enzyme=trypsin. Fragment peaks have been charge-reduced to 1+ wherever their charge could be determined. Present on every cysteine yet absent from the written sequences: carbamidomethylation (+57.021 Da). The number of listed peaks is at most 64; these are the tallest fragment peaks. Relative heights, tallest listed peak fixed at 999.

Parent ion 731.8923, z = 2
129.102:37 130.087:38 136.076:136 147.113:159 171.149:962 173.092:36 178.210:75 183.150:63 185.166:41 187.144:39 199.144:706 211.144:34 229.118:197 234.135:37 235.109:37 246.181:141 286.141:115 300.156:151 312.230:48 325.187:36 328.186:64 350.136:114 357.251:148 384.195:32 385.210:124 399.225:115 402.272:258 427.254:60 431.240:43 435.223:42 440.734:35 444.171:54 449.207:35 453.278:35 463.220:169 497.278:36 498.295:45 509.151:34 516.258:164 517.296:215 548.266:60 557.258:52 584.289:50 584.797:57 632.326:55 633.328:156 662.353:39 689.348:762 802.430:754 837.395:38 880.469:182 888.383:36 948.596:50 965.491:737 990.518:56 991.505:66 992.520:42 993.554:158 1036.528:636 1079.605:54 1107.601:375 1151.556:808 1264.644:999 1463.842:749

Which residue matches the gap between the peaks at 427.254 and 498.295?
Here the gap is 71.041, a match for alanine (A) with its residue mass of 71.037.

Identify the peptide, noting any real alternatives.
1) VVLDAYLGDDGVVK (confident)

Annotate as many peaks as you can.
129.102: y1-H2O
130.087: y1-NH3
136.076: imm Y
147.113: y1
171.149: a2
199.144: b2
229.118: internal LD
235.109: internal AY
246.181: y2
286.141: internal LGD
300.156: internal LDA
312.230: b3
328.186: internal VLD
350.136: internal DAY
399.225: internal VLDA
402.272: y4
427.254: b4
449.207: internal YLGD
463.220: internal LDAY
498.295: b5
517.296: y5
632.326: y6
689.348: y7
802.430: y8
965.491: y9
1036.528: y10
1151.556: y11
1264.644: y12

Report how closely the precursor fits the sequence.
The calculated m/z comes out at 731.8930, for an error of -1.0 ppm.

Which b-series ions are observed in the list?
b2, b3, b4 and b5.

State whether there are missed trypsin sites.
Zero missed sites.